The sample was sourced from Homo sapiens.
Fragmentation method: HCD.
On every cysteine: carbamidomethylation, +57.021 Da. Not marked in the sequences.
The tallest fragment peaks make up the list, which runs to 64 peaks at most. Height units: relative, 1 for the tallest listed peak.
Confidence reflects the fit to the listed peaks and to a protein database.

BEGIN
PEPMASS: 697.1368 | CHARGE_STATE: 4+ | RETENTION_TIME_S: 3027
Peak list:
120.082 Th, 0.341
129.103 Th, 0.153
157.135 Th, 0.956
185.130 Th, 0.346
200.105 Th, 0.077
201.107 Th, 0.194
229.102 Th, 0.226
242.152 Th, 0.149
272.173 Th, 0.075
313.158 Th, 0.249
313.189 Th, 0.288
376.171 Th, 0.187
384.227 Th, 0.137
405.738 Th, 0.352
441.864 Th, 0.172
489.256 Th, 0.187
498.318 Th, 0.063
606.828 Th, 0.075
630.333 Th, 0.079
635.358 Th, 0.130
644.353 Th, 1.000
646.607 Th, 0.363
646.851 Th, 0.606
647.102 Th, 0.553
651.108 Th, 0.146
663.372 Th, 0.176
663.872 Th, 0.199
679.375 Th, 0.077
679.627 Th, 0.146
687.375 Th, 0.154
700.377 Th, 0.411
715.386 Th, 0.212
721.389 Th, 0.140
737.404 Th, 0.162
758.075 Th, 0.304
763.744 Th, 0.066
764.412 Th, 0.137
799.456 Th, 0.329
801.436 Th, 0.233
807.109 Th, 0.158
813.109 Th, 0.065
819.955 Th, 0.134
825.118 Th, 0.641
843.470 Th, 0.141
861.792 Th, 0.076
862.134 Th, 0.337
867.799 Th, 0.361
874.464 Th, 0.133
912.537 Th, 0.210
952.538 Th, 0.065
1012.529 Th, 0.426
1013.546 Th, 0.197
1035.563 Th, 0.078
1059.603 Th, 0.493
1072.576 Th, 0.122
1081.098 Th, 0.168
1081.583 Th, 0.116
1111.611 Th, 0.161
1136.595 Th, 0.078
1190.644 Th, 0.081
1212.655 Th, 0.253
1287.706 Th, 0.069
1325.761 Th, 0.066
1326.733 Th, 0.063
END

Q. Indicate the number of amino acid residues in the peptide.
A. Length: 25 residues.

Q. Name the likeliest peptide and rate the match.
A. ALQALQQEHKAEIITVSDGRGVKFF
Reliability: very high, 99%

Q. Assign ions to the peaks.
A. a2 = 157.14 | b23 3+ = 825.12 | y9 = 1012.53 | y23 3+ = 867.80 | y7 2+ = 405.74 | b2 = 185.13 | F immonium = 120.08 | b3 = 313.19 | y11 = 1212.66 | y2 = 313.16 | y21 3+ = 801.44 | y12 2+ iso1 = 663.87 | y12 2+ = 663.37 | y19 2+ = 1081.10 | y10 = 1111.61 | y24 4+ iso1 = 679.63 | y23 4+ = 651.11 | b4 = 384.23 | y15 2+ = 819.96 | y17 3+ = 635.36 | y19-NH3 2+ = 1072.58 | y20-NH3 2+ = 1136.60 | y24 4+ = 679.38 | y11 2+ = 606.83 | y20 3+ = 763.74 | y17 2+ = 952.54